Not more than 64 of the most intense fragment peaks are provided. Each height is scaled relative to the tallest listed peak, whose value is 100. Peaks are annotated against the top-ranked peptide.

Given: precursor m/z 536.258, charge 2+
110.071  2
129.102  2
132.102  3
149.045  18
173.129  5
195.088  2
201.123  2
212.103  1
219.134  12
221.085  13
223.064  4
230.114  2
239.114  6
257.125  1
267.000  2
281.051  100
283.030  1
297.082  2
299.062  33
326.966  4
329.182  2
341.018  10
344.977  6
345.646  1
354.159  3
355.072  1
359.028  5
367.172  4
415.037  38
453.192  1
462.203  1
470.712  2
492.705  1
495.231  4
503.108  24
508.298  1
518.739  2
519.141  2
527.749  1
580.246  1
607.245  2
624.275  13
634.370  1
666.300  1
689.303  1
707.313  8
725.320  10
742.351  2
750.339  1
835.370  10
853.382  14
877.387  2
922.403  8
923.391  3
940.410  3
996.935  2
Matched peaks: 110.071 is H immonium, 132.102 is y1, 201.123 is y2-H2O, 219.134 is y2, 239.114 is b2, 329.182 is y3-H2O, 354.159 is b6-H2O++, 367.172 is b3, 470.712 is b8++, 495.231 is b4, 527.749 is precursor-NH3++, 607.245 is b5-NH3, 624.275 is b5, 707.313 is b6-H2O, 725.320 is b6, 835.370 is b7-H2O, 853.382 is b7, 922.403 is b8-H2O, 923.391 is b8-NH3, 940.410 is b8
Interpretation: THQQETQSI, probability 0.99
Elemental formula: C43H70N14O18
Matched intensity: 27%
From protein: E3 ubiquitin-protein ligase SHPRH (SHPRH, Q149N8)
Location: 283-291
Measured neutral mass: 1070.501 Da
Stretches of unproven order: T1-H2

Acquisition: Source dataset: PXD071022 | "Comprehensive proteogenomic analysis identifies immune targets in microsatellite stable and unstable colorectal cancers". The sample was taken from Homo sapiens. Sample conditions: material: primary tumor tissue (colon); clinical group: colorectal adenocarcinoma; extract: HLA class I peptides (W6/32 immunoprecipitation). No protease digestion was performed before the peptides were measured. These spectra were measured on Orbitrap Ascend.